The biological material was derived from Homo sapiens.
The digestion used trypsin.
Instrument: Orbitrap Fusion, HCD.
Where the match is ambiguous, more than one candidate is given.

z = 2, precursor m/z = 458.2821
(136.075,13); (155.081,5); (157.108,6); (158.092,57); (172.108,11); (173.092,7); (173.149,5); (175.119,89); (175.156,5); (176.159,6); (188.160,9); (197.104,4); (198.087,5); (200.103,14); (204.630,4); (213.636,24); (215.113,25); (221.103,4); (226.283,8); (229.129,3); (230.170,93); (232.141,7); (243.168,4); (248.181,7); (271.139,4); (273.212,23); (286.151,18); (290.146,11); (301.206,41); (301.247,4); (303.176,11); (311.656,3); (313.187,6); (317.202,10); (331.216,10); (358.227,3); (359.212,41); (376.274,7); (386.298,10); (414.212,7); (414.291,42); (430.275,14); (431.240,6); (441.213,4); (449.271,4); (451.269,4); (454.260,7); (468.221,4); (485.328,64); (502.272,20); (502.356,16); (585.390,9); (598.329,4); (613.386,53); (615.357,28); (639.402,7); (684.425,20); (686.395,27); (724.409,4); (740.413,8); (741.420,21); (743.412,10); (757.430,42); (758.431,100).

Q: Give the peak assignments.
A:
| m/z | ion |
|---|---|
| 175.119 | y1 |
| 232.141 | y2 |
| 303.176 | y3 |
| 431.240 | y4 |
| 502.272 | y5 |
| 615.357 | y6 |
| 301.206 | b1 |
| 414.291 | b2 |
| 485.328 | b3 |
| 613.386 | b4 |
| 684.425 | b5 |
| 157.108 | y1-H2O |
| 158.092 | y1-NH3 |
| 215.113 | y2-NH3 |
| 286.151 | y3-NH3 |
| 414.212 | y4-NH3 |
| 598.329 | y6-NH3 |
| 273.212 | a1 |
| 386.298 | a2 |
| 585.390 | a4 |
| 172.108 | internal AQ-CO |
| 200.103 | internal AQ |
| 271.139 | internal AQA |
| 313.187 | internal LAQ |
| 230.170 | whole tag |

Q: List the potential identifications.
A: (+229.16)-ALAQAGR
Certainty: firm, 99%
Next best: none